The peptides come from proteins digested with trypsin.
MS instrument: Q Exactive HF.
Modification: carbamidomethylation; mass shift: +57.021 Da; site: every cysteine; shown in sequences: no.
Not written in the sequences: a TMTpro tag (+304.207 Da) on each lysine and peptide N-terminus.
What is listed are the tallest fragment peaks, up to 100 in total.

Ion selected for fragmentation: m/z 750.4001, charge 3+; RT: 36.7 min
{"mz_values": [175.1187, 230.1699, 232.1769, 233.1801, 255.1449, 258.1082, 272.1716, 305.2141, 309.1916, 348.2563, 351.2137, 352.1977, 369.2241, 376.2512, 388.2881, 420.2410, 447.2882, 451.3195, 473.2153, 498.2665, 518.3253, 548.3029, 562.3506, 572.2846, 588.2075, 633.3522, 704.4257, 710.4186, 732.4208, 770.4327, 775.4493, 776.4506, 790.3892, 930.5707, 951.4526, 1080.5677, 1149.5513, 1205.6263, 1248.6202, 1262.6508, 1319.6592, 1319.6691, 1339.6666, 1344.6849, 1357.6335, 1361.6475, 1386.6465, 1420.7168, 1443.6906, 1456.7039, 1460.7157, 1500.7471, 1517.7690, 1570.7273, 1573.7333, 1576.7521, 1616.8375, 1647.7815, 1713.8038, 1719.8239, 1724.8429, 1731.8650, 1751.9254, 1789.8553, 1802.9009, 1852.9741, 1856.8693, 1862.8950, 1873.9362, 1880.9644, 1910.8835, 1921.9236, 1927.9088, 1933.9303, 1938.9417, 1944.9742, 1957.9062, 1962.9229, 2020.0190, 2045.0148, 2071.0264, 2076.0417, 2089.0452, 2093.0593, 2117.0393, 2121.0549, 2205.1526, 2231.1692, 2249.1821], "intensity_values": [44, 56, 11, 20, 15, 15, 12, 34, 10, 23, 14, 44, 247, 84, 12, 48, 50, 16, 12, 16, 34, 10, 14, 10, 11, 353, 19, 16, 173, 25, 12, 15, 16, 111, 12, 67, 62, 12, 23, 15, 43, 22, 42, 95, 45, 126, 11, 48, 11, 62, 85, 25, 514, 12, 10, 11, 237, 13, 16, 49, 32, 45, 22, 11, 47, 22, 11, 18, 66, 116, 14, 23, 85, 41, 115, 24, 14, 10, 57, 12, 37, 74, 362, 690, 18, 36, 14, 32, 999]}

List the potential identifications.
1) AAADVPTGGCDKEPPR (prob. 0.99)

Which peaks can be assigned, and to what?
175.1187 y1
255.1449 y2-NH3
258.1082 internal-AAD
272.1716 y2
305.2141 intact tag
348.2563 a1
351.2137 y3-H2O
352.1977 y3-NH3
369.2241 y3
376.2512 b1
447.2882 b2
498.2665 y4
518.3253 b3
588.2075 internal-PTGGCD
633.3522 b4
704.4257 a5
732.4208 b5
930.5707 y5
1205.6263 y7
1262.6508 y8
1319.6691 y9
1420.7168 y10
1500.7471 y11-NH3
1517.7690 y11
1616.8375 y12
1731.8650 y13
1751.9254 b12
1802.9009 y14
1852.9741 a13
1873.9362 y15
1880.9644 b13
2249.1821 prec

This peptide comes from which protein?
non-specific serine/threonine protein kinase (rCG_54042, A6JB87), residues 734 to 749 (shared; other genes: 1).